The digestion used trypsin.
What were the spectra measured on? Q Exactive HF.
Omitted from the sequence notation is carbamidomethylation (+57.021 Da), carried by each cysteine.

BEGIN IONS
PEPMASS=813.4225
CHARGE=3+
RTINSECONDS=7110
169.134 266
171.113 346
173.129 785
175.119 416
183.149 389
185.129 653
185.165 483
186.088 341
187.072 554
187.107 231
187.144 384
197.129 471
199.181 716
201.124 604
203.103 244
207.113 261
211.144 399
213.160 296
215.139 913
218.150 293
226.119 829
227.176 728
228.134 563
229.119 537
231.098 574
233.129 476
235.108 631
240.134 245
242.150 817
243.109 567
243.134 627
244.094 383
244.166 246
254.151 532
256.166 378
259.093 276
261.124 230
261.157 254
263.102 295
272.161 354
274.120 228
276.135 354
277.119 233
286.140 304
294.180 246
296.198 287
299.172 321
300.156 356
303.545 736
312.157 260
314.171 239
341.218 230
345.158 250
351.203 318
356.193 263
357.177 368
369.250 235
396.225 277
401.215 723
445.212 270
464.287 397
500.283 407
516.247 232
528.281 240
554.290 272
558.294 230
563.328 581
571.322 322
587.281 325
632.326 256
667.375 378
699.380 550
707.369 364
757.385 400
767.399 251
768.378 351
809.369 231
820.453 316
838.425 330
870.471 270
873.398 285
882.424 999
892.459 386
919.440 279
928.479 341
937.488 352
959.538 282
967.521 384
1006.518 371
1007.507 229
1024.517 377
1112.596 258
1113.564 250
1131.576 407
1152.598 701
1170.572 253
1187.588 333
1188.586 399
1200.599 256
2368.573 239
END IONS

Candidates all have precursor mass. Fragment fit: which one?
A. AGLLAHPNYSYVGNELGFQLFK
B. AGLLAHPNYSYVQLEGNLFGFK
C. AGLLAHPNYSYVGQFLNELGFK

C. The matched b and y ions number 7 for A, 8 for B and 12 for C.

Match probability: 99%
Peak labels: 242.150 b3, 294.180 y2, 351.203 y3, 464.287 y4, 563.328 b6, 707.369 y6, 820.453 y7, 937.488 b9, 967.521 y8, 1006.518 b10-H2O, 1024.517 b10, 1152.598 y10, 1187.588 b11, 1188.586 b11 isotope
Likely co-fragmented peptide: LEDQPQWINALGDFIQAVPER, charge 3, m/z 813.75; its peaks: 175.119 y1, 243.134 b2, 401.215 y3, 500.283 y4, 699.380 y6, 1131.576 y10